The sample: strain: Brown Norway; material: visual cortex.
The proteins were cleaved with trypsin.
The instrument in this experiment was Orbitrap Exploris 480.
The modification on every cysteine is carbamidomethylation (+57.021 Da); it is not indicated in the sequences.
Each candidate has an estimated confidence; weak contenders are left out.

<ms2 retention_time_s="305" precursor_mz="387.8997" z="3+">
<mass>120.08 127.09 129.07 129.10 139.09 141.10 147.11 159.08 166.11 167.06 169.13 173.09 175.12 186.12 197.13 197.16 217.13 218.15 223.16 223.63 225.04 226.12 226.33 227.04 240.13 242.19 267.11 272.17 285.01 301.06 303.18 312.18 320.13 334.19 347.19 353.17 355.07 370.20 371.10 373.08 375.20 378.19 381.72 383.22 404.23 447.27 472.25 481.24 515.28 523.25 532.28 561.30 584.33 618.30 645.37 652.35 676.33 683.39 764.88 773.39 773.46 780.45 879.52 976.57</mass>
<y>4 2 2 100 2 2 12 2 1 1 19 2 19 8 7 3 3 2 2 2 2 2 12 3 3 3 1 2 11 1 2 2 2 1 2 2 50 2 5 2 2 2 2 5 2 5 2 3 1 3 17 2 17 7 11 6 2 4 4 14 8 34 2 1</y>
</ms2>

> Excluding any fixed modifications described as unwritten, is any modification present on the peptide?
No, none.

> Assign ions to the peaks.
147.11 y(1) +K
447.27 y(4) +GSR
584.33 y(5) +H
683.39 y(6) +V
780.45 y(7) +P
879.52 y(8) +V
976.57 y(9) +P
186.12 b(2) +GK
129.10 y(1)-H2O
381.72 y(7)-H2O++

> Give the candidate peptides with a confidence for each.
GKPVPVHGSRK 99%

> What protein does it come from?
2',3'-cyclic-nucleotide 3'-phosphodiesterase (Cnp, P13233), residues 400 to 410.

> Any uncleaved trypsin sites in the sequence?
1 found, after R10.

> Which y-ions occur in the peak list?
y1, y4, y5, y6, y7, y8 and y9.